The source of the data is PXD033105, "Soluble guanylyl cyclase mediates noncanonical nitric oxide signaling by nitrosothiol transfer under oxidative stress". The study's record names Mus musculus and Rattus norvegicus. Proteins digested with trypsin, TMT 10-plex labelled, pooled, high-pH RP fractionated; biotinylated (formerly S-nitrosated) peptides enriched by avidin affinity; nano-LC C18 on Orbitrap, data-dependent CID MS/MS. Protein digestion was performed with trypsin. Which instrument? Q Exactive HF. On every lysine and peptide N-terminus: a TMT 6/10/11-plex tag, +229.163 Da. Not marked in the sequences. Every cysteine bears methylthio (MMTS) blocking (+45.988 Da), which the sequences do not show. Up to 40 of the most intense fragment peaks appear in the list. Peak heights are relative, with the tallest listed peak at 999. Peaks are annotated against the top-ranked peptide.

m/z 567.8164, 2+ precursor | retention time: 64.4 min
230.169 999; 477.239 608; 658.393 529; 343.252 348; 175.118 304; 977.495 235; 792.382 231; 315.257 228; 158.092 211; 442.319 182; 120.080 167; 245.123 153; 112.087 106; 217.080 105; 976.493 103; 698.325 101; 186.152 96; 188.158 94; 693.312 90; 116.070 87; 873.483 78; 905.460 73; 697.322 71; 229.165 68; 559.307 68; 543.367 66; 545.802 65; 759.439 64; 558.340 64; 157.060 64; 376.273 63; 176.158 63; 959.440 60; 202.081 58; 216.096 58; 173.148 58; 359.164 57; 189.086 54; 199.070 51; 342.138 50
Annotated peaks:
  230.169 cleaved tag
  477.239 y4
  658.393 b4
  343.252 b1
  175.118 y1
  792.382 y7
  315.257 a1
  158.092 y1-NH3
  442.319 b2
  245.123 y2-NH3
  112.087 immonium R-NH3
  217.080 int(TD)
  693.312 y6
  873.483 b6
  559.307 precursor-NH3 2+
  543.367 b3
  759.439 b5
  202.081 int(NS)
  216.096 int(TN)
  359.164 y3-NH3
  189.086 int(TD-CO)
  199.070 int(TD-H2O)
Candidate peptides:
* IVTDTNSR: almost certain
Molecular formula: C44[13C]4H84N13[15N]O17; Precursor mass error: -5.4 ppm; Cleavages seen: 7 of 7; Order taken from the database: none